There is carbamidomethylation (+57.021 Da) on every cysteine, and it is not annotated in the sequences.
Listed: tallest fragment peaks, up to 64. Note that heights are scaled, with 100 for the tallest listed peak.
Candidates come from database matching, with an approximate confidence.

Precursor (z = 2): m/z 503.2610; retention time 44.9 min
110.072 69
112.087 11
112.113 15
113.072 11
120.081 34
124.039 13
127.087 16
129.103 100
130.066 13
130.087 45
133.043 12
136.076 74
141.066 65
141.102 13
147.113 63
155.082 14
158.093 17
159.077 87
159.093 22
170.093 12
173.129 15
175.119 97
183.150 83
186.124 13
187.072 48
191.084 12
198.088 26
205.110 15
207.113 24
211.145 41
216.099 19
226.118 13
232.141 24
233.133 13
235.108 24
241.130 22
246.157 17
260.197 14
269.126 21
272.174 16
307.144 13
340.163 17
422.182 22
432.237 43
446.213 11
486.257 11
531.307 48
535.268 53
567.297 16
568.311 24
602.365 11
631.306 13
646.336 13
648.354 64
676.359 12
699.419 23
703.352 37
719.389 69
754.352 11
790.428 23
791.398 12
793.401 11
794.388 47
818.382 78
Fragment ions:
y1+	175.119
y3+	422.182
y4+	535.268
y5+	648.354
y6+	719.389
y7+	790.428
b3+	216.099
y1-NH3+	158.093
b3-H2O+	198.088
b4-H2O+	269.126
b5-H2O+	340.163
imm. R-NH3	112.087
imm. C(cam)	133.043
Potential peptides:
#1 GGTAALICSR [0.99]
PTMs: only the fixed ones
Chemical formula: C40H72N14O14S
Bonds covered: 6 of 9
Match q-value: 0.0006
Source protein: Ig-like domain-containing protein (A0A8R2DJ77)
Position in protein: 37-46
Organism: Bombyx mori
Precursor neutral mass: 1004.507 Da

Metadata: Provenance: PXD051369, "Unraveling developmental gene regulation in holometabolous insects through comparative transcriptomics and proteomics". Organism: Bombyx mori. Sample conditions: material: whole animal; time: pupa, day 3 post-pupation; stage: pupa. Digestion: trypsin. Fragmentation: HCD; instrument: Orbitrap Exploris 480.